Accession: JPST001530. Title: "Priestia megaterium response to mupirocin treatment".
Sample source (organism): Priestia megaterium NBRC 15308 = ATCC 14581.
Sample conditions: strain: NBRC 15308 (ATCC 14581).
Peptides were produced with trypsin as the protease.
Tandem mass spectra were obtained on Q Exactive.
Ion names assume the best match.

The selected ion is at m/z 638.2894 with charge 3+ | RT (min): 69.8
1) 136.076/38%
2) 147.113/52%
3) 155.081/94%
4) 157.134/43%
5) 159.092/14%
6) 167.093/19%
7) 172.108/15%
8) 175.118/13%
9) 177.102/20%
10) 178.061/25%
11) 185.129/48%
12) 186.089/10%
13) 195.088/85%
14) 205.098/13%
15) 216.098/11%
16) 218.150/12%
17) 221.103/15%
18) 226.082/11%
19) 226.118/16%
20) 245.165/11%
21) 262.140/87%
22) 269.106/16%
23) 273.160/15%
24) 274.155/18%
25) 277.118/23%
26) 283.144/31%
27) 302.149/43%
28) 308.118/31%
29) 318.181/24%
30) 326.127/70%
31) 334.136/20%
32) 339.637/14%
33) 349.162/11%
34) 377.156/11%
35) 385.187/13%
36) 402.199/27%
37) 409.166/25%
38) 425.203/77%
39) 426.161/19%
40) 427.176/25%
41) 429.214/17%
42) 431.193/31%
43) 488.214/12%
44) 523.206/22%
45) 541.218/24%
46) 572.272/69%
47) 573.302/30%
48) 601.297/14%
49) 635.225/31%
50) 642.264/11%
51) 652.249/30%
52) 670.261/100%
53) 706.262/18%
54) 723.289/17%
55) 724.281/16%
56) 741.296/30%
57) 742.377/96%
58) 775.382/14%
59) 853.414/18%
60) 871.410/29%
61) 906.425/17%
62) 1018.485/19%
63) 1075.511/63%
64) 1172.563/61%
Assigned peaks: 147.113 (y1), 262.140 (y2), 425.203 (y3), 572.272 (y4), 742.377 (y6), 1018.485 (y8), 1075.511 (y9), 1172.563 (y10), 195.088 (b2), 326.127 (b3), 427.176 (b4), 541.218 (b5), 670.261 (b6), 741.296 (b7), 853.414 (y7-H2O), 308.118 (b3-H2O), 409.166 (b4-H2O), 523.206 (b5-H2O), 652.249 (b6-H2O), 723.289 (b7-H2O), 167.093 (a2), 642.264 (a6), 155.081 (int(PG)), 177.102 (int(GF-CO)), 205.098 (int(GF)), 216.098 (int(TN)), 226.118 (int(APG)), 269.106 (int(HM)), 277.118 (int(FE)), 302.149 (int(PGF)), 318.181 (int(GLF)), 431.193 (int(PGFE)), 488.214 (int(PGFEG)), 601.297 (int(PGFEGL)), 136.076 (immonium Y)
Rank 1: GHMTNEAPGFEGLFYDK
Match confidence: 0.99
Formula: C86H121N21O27S
Share of listed intensity explained: 71%
Bonds covered: 13 of 16
Measured neutral mass: 1911.846 Da
Order not fixed by the main ion series: G1-H2, F10-E11, G12-L13